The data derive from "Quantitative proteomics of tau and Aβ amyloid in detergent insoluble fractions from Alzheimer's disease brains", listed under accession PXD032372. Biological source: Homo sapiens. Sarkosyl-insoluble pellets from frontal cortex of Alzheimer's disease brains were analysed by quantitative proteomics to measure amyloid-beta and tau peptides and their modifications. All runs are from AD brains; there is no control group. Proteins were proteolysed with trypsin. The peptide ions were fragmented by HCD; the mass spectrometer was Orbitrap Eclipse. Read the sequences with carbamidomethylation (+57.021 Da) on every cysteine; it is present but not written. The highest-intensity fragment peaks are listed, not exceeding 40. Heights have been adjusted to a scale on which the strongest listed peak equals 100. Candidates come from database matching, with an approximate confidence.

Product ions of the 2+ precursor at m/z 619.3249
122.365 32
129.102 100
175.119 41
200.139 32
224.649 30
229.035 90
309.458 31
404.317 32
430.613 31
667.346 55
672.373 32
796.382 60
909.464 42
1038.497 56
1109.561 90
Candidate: KAEIELEYSR [99%]
Mods: none
Chemical formula: C54H88N14O19
Calculated monoisotopic mass: 1236.6350 Da
Mass error: +0.2 ppm
Bonds covered: 6 of 9
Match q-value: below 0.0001
Precursor neutral mass: 1236.635 Da
Order not shown by the fragments: L6-S9
Explained peaks:
122.365 32 unknown
129.102 100 unknown
175.119 41 y1
200.139 32 b2
224.649 30 unknown
229.035 90 unknown
309.458 31 unknown
404.317 32 unknown
430.613 31 unknown
667.346 55 y5
672.373 32 unknown
796.382 60 y6
909.464 42 y7
1038.497 56 y8
1109.561 90 y9